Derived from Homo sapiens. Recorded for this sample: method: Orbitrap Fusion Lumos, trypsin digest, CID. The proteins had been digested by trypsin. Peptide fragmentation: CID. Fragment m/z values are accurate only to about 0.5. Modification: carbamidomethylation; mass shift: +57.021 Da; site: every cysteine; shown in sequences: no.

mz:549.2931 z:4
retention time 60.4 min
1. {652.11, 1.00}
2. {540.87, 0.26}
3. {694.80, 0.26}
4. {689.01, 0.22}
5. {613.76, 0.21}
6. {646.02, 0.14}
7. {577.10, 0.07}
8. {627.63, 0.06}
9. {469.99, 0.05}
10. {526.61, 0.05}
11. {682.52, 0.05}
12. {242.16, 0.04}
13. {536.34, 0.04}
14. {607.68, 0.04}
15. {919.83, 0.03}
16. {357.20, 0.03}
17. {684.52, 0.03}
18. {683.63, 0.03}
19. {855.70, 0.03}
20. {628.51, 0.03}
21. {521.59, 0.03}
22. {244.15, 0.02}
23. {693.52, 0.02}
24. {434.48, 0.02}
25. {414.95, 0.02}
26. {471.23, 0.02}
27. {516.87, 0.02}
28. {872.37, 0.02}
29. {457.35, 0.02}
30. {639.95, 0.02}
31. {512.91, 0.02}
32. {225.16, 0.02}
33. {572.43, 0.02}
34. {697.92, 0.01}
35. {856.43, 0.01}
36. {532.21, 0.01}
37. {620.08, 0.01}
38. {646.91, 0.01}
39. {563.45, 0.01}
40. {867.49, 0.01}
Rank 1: LQDERAN(deam)LTTLAGTHTNIPK
P(correct): 0.75
Could also be: anything else (confidence 0.25)
Measured neutral mass: 2193.143 Da
What each peak is: 242.16 [b2] | 244.15 [y2] | 414.95 [b7++] | 434.48 [y8++] | 469.99 [y9++] | 526.61 [y10++] | 577.10 [y11++] | 613.76 [y17+++ or b17+++] | 627.63 [y12++] | 646.02 [y18-H2O+++ or y18-NH3+++] | 652.11 [y18+++] | 694.80 [y19+++]